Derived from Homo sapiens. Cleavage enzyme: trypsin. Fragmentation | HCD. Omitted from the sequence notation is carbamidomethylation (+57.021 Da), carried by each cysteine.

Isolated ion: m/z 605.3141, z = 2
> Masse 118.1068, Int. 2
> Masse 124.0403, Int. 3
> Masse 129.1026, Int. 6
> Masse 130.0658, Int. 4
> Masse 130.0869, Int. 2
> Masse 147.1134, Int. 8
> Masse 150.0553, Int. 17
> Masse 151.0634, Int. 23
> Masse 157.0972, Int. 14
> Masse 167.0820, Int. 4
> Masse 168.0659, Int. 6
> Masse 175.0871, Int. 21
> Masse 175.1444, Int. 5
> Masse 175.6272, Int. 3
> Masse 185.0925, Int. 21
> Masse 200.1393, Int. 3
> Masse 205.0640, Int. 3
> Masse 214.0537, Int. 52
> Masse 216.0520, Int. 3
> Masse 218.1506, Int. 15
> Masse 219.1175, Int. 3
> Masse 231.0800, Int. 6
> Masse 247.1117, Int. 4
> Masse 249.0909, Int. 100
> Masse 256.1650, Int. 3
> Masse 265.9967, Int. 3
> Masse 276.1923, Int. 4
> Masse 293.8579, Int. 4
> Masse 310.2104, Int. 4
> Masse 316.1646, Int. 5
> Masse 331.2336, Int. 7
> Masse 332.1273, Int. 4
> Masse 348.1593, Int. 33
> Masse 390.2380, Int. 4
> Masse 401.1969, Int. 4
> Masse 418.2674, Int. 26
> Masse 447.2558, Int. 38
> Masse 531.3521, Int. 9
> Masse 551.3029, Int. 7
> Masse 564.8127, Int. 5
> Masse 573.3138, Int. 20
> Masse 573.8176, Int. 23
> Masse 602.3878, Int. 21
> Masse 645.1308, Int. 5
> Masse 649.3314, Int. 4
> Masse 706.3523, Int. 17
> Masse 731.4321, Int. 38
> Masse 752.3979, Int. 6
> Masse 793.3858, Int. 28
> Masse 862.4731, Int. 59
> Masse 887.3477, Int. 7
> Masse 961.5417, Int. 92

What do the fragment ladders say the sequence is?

Neutral mass 1208.614 Da (precursor m/z 605.3141, 2+).

y series, read from the C-terminus, starting from water plus a proton (19.018):
y1 147.1134: +128.0956 = K
y2 218.1506: +71.0372 = A
y3 331.2336: +113.0830 = L/I
y4 418.2674: +87.0338 = S
y5 531.3521: +113.0847 = L/I
y6 602.3878: +71.0357 = A
y7 731.4321: +129.0443 = E
y8 862.4731: +131.0410 = M
y9 961.5417: +99.0686 = V
Step from the last y ion to MH+: 248.08 = a gap that fits M(+15.99) + T (order open)

Stepping through the b ions from the N-terminus, beginning from a proton (1.007):
b2 249.0909: +248.0836 = a gap that fits M(+15.99) + T (order open)
b3 348.1593: +99.0684 = V

Partial sequence: (248.0836 Da)VMEALSLAK. Leu and Ile weigh the same, so both are written L.

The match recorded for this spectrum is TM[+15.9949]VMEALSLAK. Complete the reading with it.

TM[+15.9949] accounts for the 248.0836 gap (calc. 248.083).
Calculated mass 1208.614 Da; observed 1208.614 Da.

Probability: 99%
Marked peaks:
* 129.10 = y1-H2O
* 130.09 = y1-NH3
* 147.11 = y1
* 185.09 = b2-CH4SO
* 200.14 = y2-H2O
* 218.15 = y2
* 219.12 = internal M[+15.9949]V-CO
* 231.08 = b2-H2O
* 247.11 = internal M[+15.9949]V
* 249.09 = b2
* 331.23 = y3
* 332.13 = internal MEA
* 348.16 = b3
* 418.27 = y4
* 531.35 = y5
* 573.31 = prec-CH4SO²⁺
* 573.82 = prec-CH4SO²⁺ iso1
* 602.39 = y6
* 731.43 = y7
* 862.47 = y8
* 961.54 = y9